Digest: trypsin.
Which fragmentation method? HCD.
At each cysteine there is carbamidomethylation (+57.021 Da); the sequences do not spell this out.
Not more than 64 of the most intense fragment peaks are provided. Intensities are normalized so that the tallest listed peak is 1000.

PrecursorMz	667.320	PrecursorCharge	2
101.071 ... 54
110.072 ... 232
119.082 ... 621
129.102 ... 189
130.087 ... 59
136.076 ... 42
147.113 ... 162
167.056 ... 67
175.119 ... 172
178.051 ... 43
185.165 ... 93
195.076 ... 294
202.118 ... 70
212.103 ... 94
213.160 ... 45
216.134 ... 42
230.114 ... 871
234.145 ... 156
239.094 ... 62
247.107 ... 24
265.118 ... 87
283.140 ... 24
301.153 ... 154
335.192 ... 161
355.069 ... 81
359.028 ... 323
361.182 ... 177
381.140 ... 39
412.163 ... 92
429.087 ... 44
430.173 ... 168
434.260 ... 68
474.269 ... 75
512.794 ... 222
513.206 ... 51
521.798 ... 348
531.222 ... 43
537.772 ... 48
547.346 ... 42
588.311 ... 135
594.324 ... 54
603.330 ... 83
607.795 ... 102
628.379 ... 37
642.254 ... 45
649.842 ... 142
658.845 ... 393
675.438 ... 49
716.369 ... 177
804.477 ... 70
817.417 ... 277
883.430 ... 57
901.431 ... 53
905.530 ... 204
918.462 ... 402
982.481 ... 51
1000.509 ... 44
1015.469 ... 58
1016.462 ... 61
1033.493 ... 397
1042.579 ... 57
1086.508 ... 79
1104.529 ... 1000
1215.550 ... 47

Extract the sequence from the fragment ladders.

The precursor, m/z 667.320 with charge state 2+, has neutral mass 1332.625 Da.

In the y series, reading runs from the C-terminus and begins at water plus a proton (19.018):
y1 175.119: +156.101 = R
y? 361.182: +186.063 = a gap, perhaps W, or A + D, or E + G
y? 474.269: +113.087 = L/I
y? 588.311: +114.042 = N
y? 716.369: +128.058 = Q
y? 817.417: +101.048 = T
y? 918.462: +101.045 = T
y? 1033.493: +115.031 = D
y? 1104.529: +71.036 = A
Step from the final y ion to the whole peptide (MH+): 229.10 = a gap, perhaps Q + T

From a start of one proton (1.007), the b ions read from the N-terminal end:
b2 230.114: +229.107 = a gap, perhaps Q + T
b3 301.153: +71.039 = A

So far the sequence reads [229.107 Da]ADTTQNL[186.063 Da]R, with masses in place of the unread parts. Mass does not tell L from I, so L stands for either.

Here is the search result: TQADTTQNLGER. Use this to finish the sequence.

229.107 = TQ (calculated 229.106)
186.063 = GE (calculated 186.064)
Whole peptide: calculated 1332.627 Da, measured 1332.625.

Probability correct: 99%
Fragment matches:
175.12 y1
361.18 y3
474.27 y4
588.31 y5
716.37 y6
817.42 y7
918.46 y8
1033.49 y9
1104.53 y10
230.11 b2
301.15 b3
901.43 y8-NH3
1016.46 y9-NH3
607.80 y11-H2O 2+
212.10 b2-H2O
283.14 b3-H2O
202.12 a2
101.07 Imm-Q
Probable co-eluting peptide: EYHTEKLVTSK [z=2] - y1 147.11, y2 234.15, y3 335.19, b3 430.17, y4 434.26, b4 531.22, y5 547.35, y6 675.44, y8 905.53, b8 1000.51